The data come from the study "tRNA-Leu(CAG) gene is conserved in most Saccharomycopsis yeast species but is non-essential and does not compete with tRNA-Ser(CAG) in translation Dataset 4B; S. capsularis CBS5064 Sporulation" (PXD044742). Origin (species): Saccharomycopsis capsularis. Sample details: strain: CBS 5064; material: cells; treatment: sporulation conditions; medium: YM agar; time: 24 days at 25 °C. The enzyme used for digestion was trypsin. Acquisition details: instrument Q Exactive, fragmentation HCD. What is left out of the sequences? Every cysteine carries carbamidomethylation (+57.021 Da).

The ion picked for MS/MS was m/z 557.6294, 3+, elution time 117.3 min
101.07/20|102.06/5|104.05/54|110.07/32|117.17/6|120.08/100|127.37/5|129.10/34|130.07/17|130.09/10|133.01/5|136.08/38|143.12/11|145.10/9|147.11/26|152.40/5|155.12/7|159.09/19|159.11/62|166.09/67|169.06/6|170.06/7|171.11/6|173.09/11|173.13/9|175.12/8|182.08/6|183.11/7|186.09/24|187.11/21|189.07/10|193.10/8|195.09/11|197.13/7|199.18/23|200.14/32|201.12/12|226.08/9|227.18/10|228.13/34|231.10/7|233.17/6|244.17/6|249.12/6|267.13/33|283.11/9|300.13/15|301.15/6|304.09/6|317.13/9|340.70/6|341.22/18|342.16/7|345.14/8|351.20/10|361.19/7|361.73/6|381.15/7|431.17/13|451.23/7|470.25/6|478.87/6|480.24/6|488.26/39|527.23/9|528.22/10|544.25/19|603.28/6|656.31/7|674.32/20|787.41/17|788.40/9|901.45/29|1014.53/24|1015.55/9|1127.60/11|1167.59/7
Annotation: 147.11: y1 +K, 351.20: y3 +GF, 488.26: y4 +H, 603.28: y5 +D, 674.32: y6 +A, 787.41: y7 +I, 901.45: y8 +N, 451.23: y8^2, 1014.53: y9 +L, 1127.60: y10 +I, 189.07: b2 +MG, 317.13: b3 +Q, 431.17: b4 +N, 544.25: b5 +L, 129.10: y1-18, 130.09: y1-17, 470.25: y4-18, 656.31: y6-18, 527.23: b5-17, 300.13: GQN internal, 341.22: NLI internal, 342.16: HGF internal, 101.07: immonium Q, 104.05: immonium M, 110.07: immonium H, 120.08: immonium F
Assignment: MGQNLILNIADHGFK
Est. probability: 0.99
Alternative assignments: n/a
Molecular formula: C74H119N21O21S | Matched intensity: 45% | Peptide ends: one end was not made by the enzyme | Order taken from the database: M1-G2, G13-F14